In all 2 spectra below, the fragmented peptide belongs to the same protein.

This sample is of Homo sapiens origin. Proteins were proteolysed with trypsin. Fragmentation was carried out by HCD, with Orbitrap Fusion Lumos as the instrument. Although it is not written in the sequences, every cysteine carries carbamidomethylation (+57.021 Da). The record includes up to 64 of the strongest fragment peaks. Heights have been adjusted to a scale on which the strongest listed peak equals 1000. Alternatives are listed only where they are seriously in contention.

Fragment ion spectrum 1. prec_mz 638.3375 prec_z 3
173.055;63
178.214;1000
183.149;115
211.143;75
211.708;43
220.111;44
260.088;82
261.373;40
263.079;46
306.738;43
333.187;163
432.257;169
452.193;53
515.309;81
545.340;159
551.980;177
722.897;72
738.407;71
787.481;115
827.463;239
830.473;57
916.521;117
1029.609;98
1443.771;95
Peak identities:
y3 +ASR 333.187
y4 +V 432.257
y5 +L 545.340
y6 +K(gg) 787.481
y7 +E 916.521
y8 +L 1029.609
y8++ 515.309
y12 1443.771
y14++ +PI 827.463
y14+++ 551.980
b2 +DG 173.055
b3 +S 260.088
int. PI-CO 183.149
int. PI 211.143
Match: DGSPIADDLLEK(gg)LVASR
Confidence: 0.99
Alternative assignments: none found

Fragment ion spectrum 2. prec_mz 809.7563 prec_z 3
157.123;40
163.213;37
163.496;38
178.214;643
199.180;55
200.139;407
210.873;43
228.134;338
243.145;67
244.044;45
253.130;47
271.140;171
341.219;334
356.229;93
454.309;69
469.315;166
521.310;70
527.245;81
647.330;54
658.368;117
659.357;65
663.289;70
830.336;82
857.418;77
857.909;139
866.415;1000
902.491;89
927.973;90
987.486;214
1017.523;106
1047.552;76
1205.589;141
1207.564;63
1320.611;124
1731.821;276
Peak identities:
y4 521.310
y5 +H 658.368
y7 +ML 902.491
y8 +D 1017.523
y10 +GM 1205.589
y11 +D 1320.611
y16 1731.821
y16++ 866.415
y17++ +K(gg) 987.486
b2 +NL 228.134
b3 +I 341.219
b4 +L 454.309
y16-H2O++ 857.418
y16-NH3++ 857.909
a2 200.139
int. LK(gg) 356.229
int. ILK(gg) 469.315
int. PGGSLD 527.245
Match: NLILK(gg)PGGSLDGMDMLHNFLK
Confidence: 0.99
Alternative assignments: none found

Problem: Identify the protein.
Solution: Neurolysin, mitochondrial (NLN, Q9BYT8).

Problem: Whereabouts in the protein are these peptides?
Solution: DGSPIADDLLEKLVASR (551-567), NLILKPGGSLDGMDMLHNFLK (667-687).

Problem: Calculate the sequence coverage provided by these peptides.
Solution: The protein has 704 residues and they cover 38 of them (5%).